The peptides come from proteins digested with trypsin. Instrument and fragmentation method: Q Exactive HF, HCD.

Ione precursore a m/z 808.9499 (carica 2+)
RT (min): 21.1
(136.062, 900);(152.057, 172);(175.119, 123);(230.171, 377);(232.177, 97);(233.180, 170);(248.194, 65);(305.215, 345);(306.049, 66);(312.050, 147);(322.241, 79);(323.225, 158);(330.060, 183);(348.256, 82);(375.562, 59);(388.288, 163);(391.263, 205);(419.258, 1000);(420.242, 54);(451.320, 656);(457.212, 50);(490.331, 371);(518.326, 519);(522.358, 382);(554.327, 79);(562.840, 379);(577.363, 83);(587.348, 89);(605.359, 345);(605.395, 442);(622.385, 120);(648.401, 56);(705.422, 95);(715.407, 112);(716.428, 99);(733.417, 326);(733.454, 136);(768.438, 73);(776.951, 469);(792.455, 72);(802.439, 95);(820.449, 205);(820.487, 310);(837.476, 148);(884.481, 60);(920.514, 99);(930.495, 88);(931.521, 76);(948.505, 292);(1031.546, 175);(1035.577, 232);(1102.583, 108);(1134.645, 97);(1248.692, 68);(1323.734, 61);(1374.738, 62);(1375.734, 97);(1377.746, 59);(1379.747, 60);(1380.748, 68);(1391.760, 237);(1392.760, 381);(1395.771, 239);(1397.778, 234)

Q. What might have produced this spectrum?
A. [+304.2071]-NVSQSQM[+15.9949]AK[+304.2071]
Conf.: 99%

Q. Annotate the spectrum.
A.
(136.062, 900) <unassigned>;(152.057, 172) <unassigned>;(175.119, 123) <unassigned>;(230.171, 377) <unassigned>;(232.177, 97) <unassigned>;(233.180, 170) <unassigned>;(248.194, 65) <unassigned>;(305.215, 345) <whole tag>;(306.049, 66) <unassigned>;(312.050, 147) <unassigned>;(322.241, 79) <unassigned>;(323.225, 158) <unassigned>;(330.060, 183) <unassigned>;(348.256, 82) <unassigned>;(375.562, 59) <unassigned>;(388.288, 163) <unassigned>;(391.263, 205) <a1>;(419.258, 1000) <b1>;(420.242, 54) <unassigned>;(451.320, 656) <y1>;(457.212, 50) <unassigned>;(490.331, 371) <a2>;(518.326, 519) <b2>;(522.358, 382) <y2>;(554.327, 79) <unassigned>;(562.840, 379) <unassigned>;(577.363, 83) <a3>;(587.348, 89) <b3-H2O>;(605.359, 345) <b3>;(605.395, 442) <y3-CH4SO>;(622.385, 120) <unassigned>;(648.401, 56) <unassigned>;(705.422, 95) <a4>;(715.407, 112) <b4-H2O>;(716.428, 99) <unassigned>;(733.417, 326) <b4>;(733.454, 136) <y4-CH4SO>;(768.438, 73) <unassigned>;(776.951, 469) <parent-CH4SO++>;(792.455, 72) <a5>;(802.439, 95) <b5-H2O>;(820.449, 205) <b5>;(820.487, 310) <y5-CH4SO>;(837.476, 148) <unassigned>;(884.481, 60) <y5>;(920.514, 99) <a6>;(930.495, 88) <b6-H2O>;(931.521, 76) <unassigned>;(948.505, 292) <b6>;(1031.546, 175) <b7-CH4SO>;(1035.577, 232) <y7-CH4SO>;(1102.583, 108) <b8-CH4SO>;(1134.645, 97) <y8-CH4SO>;(1248.692, 68) <unassigned>;(1323.734, 61) <unassigned>;(1374.738, 62) <unassigned>;(1375.734, 97) <unassigned>;(1377.746, 59) <unassigned>;(1379.747, 60) <unassigned>;(1380.748, 68) <unassigned>;(1391.760, 237) <unassigned>;(1392.760, 381) <unassigned>;(1395.771, 239) <unassigned>;(1397.778, 234) <unassigned>

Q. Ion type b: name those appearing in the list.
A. b1, b2, b3, b4, b5 and b6.

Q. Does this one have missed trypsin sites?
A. The peptide contains none.